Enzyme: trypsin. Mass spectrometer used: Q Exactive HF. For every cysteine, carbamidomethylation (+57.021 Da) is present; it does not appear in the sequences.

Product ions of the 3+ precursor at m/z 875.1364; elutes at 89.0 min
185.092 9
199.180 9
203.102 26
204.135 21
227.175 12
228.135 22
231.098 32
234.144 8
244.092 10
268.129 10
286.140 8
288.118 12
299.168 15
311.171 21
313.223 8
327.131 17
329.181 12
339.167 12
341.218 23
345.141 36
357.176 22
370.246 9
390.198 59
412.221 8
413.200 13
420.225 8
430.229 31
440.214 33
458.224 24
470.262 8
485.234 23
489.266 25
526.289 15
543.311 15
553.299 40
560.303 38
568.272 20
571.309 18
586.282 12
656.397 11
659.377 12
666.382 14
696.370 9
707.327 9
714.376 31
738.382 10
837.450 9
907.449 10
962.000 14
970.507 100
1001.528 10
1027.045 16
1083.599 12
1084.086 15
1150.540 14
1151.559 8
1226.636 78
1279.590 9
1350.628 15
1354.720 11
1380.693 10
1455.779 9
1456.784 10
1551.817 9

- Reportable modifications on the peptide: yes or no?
  No, none.

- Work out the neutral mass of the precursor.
  The expression (m/z − 1.00728) × 3 evaluates to 2622.387 Da.

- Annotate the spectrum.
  {"y2 +GK": 204.135, "y4 +GE": 390.198, "y5 +V": 489.266, "y6 +A": 560.303, "y7 +V": 659.377, "y11": 1001.528, "y13 +PQ": 1226.636, "y14 +K": 1354.720, "y15 +T": 1455.779, "y20^2+": 970.507, "y21^2+ +L": 1027.045, "y22^2+ +L": 1083.599, "b2 +TE": 231.098, "b3 +G": 288.118, "b4 +G": 345.141, "b5 +I": 458.224, "b6 +L": 571.309, "y20-NH3^2+": 962.000, "b4-H2O": 327.131, "b5-H2O": 440.214, "b6-H2O": 553.299, "b7-H2O": 666.382, "a2": 203.102, "a5": 430.229, "a6": 543.311, "PS internal": 185.092, "IL-CO internal": 199.180, "IL internal": 227.175, "GGI internal": 228.135, "EGG internal": 244.092, "PST-H2O internal": 268.129, "PST internal": 286.140, "GGIL internal": 341.218, "EGGI internal": 357.176, "PSTAQ internal": 485.234, "PQGGEV internal": 568.272, "PSTAQT internal": 586.282, "y15 iso1": 1456.784}

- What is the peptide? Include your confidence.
  TEGGILLPSTAQTKPQGGEVVAVGEGK
Certainty: near certain
Lower-ranked matches: none

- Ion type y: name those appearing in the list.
  y2, y4, y5, y6, y7, y11, y13, y14, y15, y20, y21 and y22.

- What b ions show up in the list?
  b2, b3, b4, b5 and b6.